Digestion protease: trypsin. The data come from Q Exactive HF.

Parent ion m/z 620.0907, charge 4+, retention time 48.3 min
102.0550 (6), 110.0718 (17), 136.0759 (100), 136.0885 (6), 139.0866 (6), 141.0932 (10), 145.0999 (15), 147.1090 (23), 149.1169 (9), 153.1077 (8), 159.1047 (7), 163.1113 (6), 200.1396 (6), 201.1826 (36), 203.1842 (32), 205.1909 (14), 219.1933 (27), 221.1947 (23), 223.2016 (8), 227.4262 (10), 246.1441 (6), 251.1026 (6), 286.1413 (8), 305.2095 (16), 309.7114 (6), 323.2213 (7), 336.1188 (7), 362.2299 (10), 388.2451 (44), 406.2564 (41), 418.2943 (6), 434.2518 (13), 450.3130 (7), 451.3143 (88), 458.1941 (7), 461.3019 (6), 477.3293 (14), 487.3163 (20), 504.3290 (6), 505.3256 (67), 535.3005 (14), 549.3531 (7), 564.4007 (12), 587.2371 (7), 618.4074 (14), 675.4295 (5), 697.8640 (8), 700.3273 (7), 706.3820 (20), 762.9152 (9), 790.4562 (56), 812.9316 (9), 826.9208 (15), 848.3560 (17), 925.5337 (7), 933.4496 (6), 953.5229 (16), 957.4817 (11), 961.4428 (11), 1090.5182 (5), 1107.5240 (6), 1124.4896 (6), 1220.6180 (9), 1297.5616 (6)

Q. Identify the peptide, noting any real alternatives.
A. [iTRAQ8plex]-TVIGDYLGERDEFNIK[iTRAQ8plex]
How sure: 99%
Close rivals: none close

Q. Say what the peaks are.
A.
* 102.0550 = Imm-E
* 136.0759 = Imm-Y
* 305.2095 = tag ion
* 336.1188 = int GDY
* 406.2564 = b1
* 451.3143 = y1
* 458.1941 = int GERD
* 477.3293 = a2
* 487.3163 = b2-H2O
* 505.3256 = b2
* 535.3005 = y6(2+)
* 564.4007 = y2
* 618.4074 = b3
* 675.4295 = b4
* 697.8640 = y9-NH3(2+)
* 706.3820 = y9(2+)
* 762.9152 = y10(2+)
* 790.4562 = b5
* 826.9208 = b12(2+)
* 953.5229 = b6
* 957.4817 = b14(2+)